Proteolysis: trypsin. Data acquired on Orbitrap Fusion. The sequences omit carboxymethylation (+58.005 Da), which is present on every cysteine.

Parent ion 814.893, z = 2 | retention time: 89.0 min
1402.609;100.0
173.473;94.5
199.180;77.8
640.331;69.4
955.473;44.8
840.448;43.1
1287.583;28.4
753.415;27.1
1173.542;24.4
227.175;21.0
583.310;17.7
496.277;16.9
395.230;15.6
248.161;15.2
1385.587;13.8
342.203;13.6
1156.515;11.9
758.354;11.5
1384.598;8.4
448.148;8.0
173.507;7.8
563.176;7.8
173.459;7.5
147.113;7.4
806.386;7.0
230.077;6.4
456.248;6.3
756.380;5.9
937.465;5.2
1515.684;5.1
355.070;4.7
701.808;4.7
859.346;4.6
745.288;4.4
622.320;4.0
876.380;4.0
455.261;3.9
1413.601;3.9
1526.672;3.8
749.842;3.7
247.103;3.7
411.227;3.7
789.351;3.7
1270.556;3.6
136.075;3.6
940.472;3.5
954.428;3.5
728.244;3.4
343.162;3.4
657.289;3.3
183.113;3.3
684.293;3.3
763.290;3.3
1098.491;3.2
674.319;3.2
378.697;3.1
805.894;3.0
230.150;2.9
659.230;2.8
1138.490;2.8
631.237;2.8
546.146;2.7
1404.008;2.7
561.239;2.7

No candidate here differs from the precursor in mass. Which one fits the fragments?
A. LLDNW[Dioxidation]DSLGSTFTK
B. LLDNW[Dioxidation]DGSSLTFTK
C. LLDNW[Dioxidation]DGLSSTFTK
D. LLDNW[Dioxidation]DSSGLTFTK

Choice A, LLDNW[Dioxidation]DSLGSTFTK. The b and y ions that match come to 21 for A, 17 for B, 18 for C and 19 for D.

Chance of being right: 0.90
Assignments:
y1	147.113
y2	248.161
y3	395.230
y4	496.277
y5	583.310
y6	640.331
y7	753.415
y8	840.448
y9	955.473
y10	1173.542
y11	1287.583
y12	1402.609
y12^2+	701.808
y13	1515.684
y13^2+	758.354
b2	227.175
b3	342.203
b4	456.248
b5	674.319
b6	789.351
b7	876.380
y2-H2O	230.150
y6-H2O	622.320
y9-H2O	937.465
y10-NH3	1156.515
y11-NH3	1270.556
y12-H2O	1384.598
y12-NH3	1385.587
y13-NH3^2+	749.842
b5-NH3	657.289
b7-NH3	859.346
a2	199.180
precursor-H2O^2+	805.894
precursor-NH3^2+	806.386
int(DN)	230.077
int(LDN)	343.162
int(DNW[Dioxidation])	448.148
int(DNW[Dioxidation]D)	563.176